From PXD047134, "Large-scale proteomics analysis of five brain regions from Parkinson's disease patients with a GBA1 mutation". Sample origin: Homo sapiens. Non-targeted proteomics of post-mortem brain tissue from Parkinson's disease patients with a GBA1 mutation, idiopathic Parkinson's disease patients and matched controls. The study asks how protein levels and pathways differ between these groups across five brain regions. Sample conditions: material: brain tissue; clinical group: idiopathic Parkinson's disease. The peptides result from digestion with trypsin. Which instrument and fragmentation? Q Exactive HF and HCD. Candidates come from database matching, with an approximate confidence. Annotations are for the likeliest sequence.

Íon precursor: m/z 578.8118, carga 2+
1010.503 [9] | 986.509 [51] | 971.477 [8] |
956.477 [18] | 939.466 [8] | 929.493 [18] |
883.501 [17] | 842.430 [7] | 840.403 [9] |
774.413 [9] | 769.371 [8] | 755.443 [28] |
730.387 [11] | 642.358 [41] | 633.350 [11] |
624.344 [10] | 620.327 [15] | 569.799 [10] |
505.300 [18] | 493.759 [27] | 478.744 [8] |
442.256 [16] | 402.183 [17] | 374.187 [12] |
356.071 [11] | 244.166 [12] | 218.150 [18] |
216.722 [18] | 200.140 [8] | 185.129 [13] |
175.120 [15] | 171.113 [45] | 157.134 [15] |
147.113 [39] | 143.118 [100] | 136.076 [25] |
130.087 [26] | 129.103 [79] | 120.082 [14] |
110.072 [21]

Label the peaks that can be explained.
147.113 y1 +K
218.150 y2 +A
505.300 y5 +SSI
642.358 y6 +H
755.443 y7 +I
883.501 y9 +GA
442.256 y9++
986.509 y10 +C
493.759 y10++
171.113 b2 +GL
402.183 b5 +CGA
939.466 b10
1010.503 b11 +A
129.103 y1-H2O
130.087 y1-NH3
200.140 y2-H2O
624.344 y6-H2O
143.118 a2
374.187 a5
157.134 int AI-CO
185.129 int AI
110.072 H immonium

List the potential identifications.
#1 GLCGAIHSSIAK | 0.99

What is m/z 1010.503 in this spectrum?
m/z 1010.503 is assigned as b11, that is, the first 11 residues (GLCGAIHSSIA), charge 1+.

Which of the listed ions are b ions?
b2, b5, b10 and b11.

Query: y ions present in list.
y1, y2, y5, y6, y7, y9 and y10.

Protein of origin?
ATP synthase F(1) complex subunit gamma, mitochondrial (ATP5F1C, P36542), residues 101 to 112.